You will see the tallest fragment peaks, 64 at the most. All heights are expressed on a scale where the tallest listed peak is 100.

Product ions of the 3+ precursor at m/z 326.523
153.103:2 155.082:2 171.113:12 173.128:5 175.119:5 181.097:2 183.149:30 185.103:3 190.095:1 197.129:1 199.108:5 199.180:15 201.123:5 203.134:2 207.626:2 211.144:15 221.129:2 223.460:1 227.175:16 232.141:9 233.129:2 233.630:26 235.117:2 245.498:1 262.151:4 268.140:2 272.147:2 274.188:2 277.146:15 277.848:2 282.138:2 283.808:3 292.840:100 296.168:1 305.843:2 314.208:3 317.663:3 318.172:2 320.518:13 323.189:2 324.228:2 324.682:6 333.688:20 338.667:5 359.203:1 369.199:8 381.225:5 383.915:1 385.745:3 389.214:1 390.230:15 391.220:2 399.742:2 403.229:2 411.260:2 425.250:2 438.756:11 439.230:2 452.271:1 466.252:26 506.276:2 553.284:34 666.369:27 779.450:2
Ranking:
1. TPILSPHGR (confidence 99%)
PTMs: none
Molecular formula: C43H72N14O12
Monoisotopic mass: 976.5454 Da
Explained intensity: 87%
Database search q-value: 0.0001
Source protein: Bradyzoite-formation deficient protein 1 (BFD1, S8GIB3)
Residues: 240-248
Protein's organism: Toxoplasma gondii
Precursor neutral mass: 976.547 Da
Marked peaks:
  171.113 a2
  173.128 int(LS-CO)
  175.119 y1
  181.097 b2-H2O
  183.149 int(PI-CO)
  185.103 y3++
  199.108 b2
  199.180 int(IL-CO)
  201.123 int(LS)
  211.144 int(PI)
  227.175 int(IL)
  232.141 y2
  233.630 y4++
  235.117 int(PH)
  268.140 y5-H2O++
  277.146 y5++
  292.840 y8+++
  314.208 int(ILS)
  320.518 precursor-H2O+++
  324.228 int(PIL)
  324.682 y6-H2O++
  333.688 y6++
  369.199 y3
  381.225 y7-H2O++
  390.230 y7++
  411.260 int(PILS)
  438.756 y8++
  466.252 y4
  553.284 y5
  666.369 y6
  779.450 y7

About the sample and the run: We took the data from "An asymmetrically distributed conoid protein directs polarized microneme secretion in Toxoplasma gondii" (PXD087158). Sample from Toxoplasma gondii ME49. The sample: extract: streptavidin enrichment of biotinylated proteins, in-gel tryptic digest. Peptides were generated by digestion with trypsin.